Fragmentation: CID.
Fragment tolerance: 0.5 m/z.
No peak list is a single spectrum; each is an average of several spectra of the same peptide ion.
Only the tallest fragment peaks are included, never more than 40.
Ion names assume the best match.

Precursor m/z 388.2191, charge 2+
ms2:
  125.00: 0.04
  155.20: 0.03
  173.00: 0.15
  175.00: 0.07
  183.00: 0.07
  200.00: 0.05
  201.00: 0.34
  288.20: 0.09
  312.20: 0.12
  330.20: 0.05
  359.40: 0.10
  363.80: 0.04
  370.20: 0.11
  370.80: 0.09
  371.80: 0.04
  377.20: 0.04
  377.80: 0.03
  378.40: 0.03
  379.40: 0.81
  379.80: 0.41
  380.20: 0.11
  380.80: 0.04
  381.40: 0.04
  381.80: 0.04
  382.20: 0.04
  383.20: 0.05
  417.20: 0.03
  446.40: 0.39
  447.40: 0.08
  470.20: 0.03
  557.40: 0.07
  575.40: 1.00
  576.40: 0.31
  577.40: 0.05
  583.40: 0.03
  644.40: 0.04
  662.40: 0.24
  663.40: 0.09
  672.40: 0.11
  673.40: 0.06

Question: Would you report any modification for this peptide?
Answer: The answer is no.

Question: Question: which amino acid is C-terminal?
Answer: Arginine (R).

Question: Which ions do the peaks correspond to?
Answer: 175.00 y1, 288.20 y2, 359.40 y3, 446.40 y4, 575.40 y5, 662.40 y6, 201.00 b2, 330.20 b3, 417.20 b4, 557.40 y5-18, 644.40 y6-18, 312.20 b3-18, 470.20 b5-18, 583.40 b6-18, 173.00 a2, 379.40 precursor-18^2+, 447.40 y4 isotope, 576.40 y5 isotope, 663.40 y6 isotope

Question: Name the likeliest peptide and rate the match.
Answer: {"LSESALR": 0.99}